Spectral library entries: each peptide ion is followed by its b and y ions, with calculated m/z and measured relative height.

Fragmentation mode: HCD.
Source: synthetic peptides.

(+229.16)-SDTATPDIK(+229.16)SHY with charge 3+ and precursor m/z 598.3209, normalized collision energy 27
1088.5938	221 "y7"
1030.5254	42 "b8"
991.5410	74 "y6"
917.4413	558 "b7"
876.5141	53 "y5"
806.4408	63 "b11^2"
763.4300	211 "y4"
737.9113	1000 "b10^2"
705.3616	895 "b5"
694.3953	853 "b9^2"
681.3668	137 "y10^2"
604.3140	748 "b4"
595.3243	105 "y8^2"
544.8005	579 "y7^2"
533.2769	179 "b3"
496.2741	21 "y6^2"
438.7607	358 "y5^2"
432.2292	232 "b2"
406.1721	274 "y3"
382.2186	63 "y4^2"
319.1401	337 "y2"
182.0812	74 "y1"

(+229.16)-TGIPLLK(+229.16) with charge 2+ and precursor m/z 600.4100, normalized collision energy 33
869.6022	90 "y6"
824.5443	60 "b6"
812.5807	30 "y5"
711.4603	60 "b5"
699.4966	1000 "y4"
602.4438	30 "y3"
501.3234	860 "b3"
489.3598	80 "y2"
388.2393	190 "b2"
376.2757	310 "y1"
350.2520	30 "y4^2"
331.2179	90 "b1"

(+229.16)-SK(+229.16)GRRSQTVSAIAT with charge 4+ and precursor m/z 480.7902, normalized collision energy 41
808.9835	170 "b11^2"
773.4649	240 "b10^2"
729.9489	30 "b9^2"
680.4147	20 "b8^2"
601.0318	10 "b13^3"
577.3528	120 "b12^3"
539.6581	730 "b11^3"
522.3455	20 "b5^2"
515.9790	1000 "b10^3"
486.9684	150 "b9^3"
453.9456	80 "b8^3"
444.2950	20 "b4^2"
420.2630	20 "b7^3"
348.5661	10 "b5^3"
191.1026	230 "y2"
120.0655	910 "y1"

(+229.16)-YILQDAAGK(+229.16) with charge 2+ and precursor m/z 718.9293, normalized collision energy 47
1044.6251	10 "y8"
933.5243	30 "b6"
931.5410	40 "y7"
862.4872	170 "b5"
818.4570	30 "y6"
747.4603	50 "b4"
690.3984	90 "y5"
619.4017	140 "b3"
575.3714	190 "y4"
506.3176	400 "b2"
504.3343	140 "y3"
433.2972	210 "y2"
393.2336	1000 "b1"
376.2757	130 "y1"

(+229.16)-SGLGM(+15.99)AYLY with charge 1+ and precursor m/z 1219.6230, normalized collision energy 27
1038.5492	1000 "b8"
925.4651	880 "b7"
903.4280	40 "y8"
762.4017	430 "b6"
691.3646	290 "b5"
544.3292	210 "b4"
487.3078	340 "b3"
374.2237	80 "b2"
317.2022	100 "b1"

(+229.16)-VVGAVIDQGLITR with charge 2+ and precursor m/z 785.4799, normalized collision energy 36
1395.8409	100 "b12"
1241.7212	870 "y12"
1181.7091	90 "b10"
1142.6528	530 "y11"
1085.6313	120 "y10"
1068.6251	260 "b9"
1014.5942	80 "y9"
1011.6036	100 "b8"
915.5258	160 "y8"
883.5450	470 "b7"
802.4418	140 "y7"
768.5181	200 "b6"
687.4148	1000 "y6"
655.4340	340 "b5"
556.3656	290 "b4"
543.3193	60 "y10^2"
485.3285	150 "b3"
428.3070	240 "b2"
329.2386	660 "b1"
175.1190	320 "y1"

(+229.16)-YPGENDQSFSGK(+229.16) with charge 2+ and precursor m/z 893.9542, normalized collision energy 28
1394.6749	294 "y11"
905.4202	177 "b6"
882.4882	235 "y6"
754.4297	59 "y5"
697.8411	588 "y11^2"
676.3503	59 "b4"
667.3976	59 "y4"
520.3292	118 "y3"
433.2972	118 "y2"
393.2336	1000 "b1"

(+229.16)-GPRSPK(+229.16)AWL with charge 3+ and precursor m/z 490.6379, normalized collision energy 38
930.5610	200 "y6"
843.5290	480 "y5"
746.4763	120 "y4"
724.4304	200 "b5"
627.3776	80 "b4"
576.8663	360 "b7^2"
541.3478	200 "b6^2"
318.1812	400 "y2"
314.1924	320 "b4^2"
287.1917	560 "b1"
270.6764	1000 "b3^2"
132.1019	640 "y1"

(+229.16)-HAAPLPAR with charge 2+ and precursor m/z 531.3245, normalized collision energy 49
719.4402	127 "b5"
695.4199	279 "y7"
624.3828	165 "y6"
606.3561	89 "b4"
553.3456	253 "y5"
509.3033	1000 "b3"
456.2929	38 "y4"
438.2662	684 "b2"
367.2291	696 "b1"
343.2088	329 "y3"
303.6817	25 "b4^2"
246.1561	38 "y2"
175.1190	835 "y1"

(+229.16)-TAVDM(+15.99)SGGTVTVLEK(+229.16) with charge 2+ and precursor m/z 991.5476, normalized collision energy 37
1606.8196	10 "b14"
1481.7719	10 "y12"
1366.7449	20 "y11"
1364.6929	20 "b12"
1265.6245	30 "b11"
1219.7096	170 "y10"
1164.5768	30 "b10"
1132.6775	220 "y9"
1075.6560	80 "y8"
1065.5084	40 "b9"
1018.6346	50 "y7"
964.4607	30 "b8"
917.5869	160 "y6"
907.4393	30 "b7"
850.4178	30 "b6"
818.5185	330 "y5"
763.3857	50 "b5"
717.4708	230 "y4"
618.4024	470 "y3"
616.3503	1000 "b4"
505.3183	370 "y2"
501.3234	380 "b3"
402.2550	600 "b2"
376.2757	740 "y1"
331.2179	390 "b1"